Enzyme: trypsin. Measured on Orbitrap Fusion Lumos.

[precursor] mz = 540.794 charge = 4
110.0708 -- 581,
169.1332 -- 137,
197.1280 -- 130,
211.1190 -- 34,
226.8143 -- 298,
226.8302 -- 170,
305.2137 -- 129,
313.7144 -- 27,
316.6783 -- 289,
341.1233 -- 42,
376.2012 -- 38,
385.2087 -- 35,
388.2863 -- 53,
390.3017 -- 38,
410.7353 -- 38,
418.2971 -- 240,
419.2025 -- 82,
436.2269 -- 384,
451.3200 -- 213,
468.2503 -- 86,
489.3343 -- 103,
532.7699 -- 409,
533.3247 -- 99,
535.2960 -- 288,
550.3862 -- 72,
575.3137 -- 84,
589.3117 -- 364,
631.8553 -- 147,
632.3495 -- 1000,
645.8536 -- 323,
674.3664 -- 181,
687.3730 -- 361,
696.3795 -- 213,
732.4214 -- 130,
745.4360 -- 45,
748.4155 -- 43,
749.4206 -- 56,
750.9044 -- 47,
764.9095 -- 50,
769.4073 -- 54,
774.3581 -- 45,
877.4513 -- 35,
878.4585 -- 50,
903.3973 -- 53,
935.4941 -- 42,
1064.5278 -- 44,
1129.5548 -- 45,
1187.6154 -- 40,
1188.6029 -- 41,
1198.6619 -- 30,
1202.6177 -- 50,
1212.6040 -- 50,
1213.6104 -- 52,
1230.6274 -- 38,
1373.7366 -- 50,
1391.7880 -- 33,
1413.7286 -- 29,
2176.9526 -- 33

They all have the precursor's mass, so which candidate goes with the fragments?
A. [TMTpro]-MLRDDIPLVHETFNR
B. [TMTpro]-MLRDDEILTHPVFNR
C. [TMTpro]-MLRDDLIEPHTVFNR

[TMTpro]-MLRDDEILTHPVFNR (B). Matched b and y ions by option: 4 for A, 15 for B and 6 for C.

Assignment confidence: 0.98
Interpreted peaks: 436.2269 [y3] | 535.2960 [y4] | 632.3495 [y5] | 316.6783 [y5^2] | 769.4073 [y6] | 385.2087 [y6^2] | 410.7353 [b4^2] | 935.4941 [b5] | 468.2503 [b5^2] | 1064.5278 [b6] | 532.7699 [b6^2] | 589.3117 [b7^2] | 645.8536 [b8^2] | 696.3795 [b9^2] | 764.9095 [b10^2] | 419.2025 [y3-17] | 1373.7366 [b9-18] | 687.3730 [b9-18^2] | 169.1332 [int. PV-28] | 197.1280 [int. PV] | 110.0708 [imm. H] | 305.2137 [intact tag]